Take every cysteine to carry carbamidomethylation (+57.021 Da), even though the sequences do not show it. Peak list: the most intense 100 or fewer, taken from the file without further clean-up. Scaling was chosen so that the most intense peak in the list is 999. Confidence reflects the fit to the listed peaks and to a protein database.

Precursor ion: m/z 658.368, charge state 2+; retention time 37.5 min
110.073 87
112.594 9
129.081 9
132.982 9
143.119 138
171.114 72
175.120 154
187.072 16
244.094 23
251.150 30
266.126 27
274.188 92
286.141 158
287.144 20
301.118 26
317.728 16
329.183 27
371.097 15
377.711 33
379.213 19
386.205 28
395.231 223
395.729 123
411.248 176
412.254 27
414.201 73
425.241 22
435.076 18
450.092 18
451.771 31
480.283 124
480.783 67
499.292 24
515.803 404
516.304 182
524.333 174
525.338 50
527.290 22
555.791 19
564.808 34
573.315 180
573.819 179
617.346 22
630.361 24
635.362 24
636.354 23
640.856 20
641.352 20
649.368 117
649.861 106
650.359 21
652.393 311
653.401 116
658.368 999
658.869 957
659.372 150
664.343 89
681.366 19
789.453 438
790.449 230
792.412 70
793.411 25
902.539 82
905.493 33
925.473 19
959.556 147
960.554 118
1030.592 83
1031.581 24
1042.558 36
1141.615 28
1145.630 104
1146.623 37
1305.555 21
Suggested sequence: GLDAGLHQLHVR [0.99]
Theoretical neutral mass: 1314.7157 Da; Matched intensity: 94%; From protein: C-type lectin domain family 11 member A (CLEC11A, Q9Y240)
Peak assignments: y1 175.12; y2 274.19; y3 411.25; y4 524.33; y5 652.39; y6 789.45; y6(2+) 395.23; y7 902.54; y7(2+) 451.77; y8 959.56; y8(2+) 480.28; y9 1030.59; y9(2+) 515.80; y10 1145.63; y10(2+) 573.32; b2 171.11; b3 286.14; b5 414.20; b6 527.29; b7 664.34; b8 792.41; b9 905.49; b10 1042.56; b11 1141.62; y5-NH3 635.36; y10-NH3(2+) 564.81; a2 143.12; a5 386.21; a6 499.29; a7 636.35; p-H2O(2+) 649.37; p-NH3(2+) 649.86; p(2+) 658.37; DA internal 187.07; DAG internal 244.09; LH internal 251.15; HQ internal 266.13; LHQ internal 379.21; imm(H) 110.07; b3+i 287.14; y6(2+)+i 395.73; y3+i 412.25; y8(2+)+i 480.78; y9(2+)+i 516.30; y4+i 525.34; y10(2+)+i 573.82; p-NH3(2+)+i 650.36; y5+i 653.40; p(2+)+i 658.87; p(2+)+2i 659.37; y6+i 790.45; b8+i 793.41; y8+i 960.55

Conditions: Taxon: Homo sapiens. Fragmented by HCD.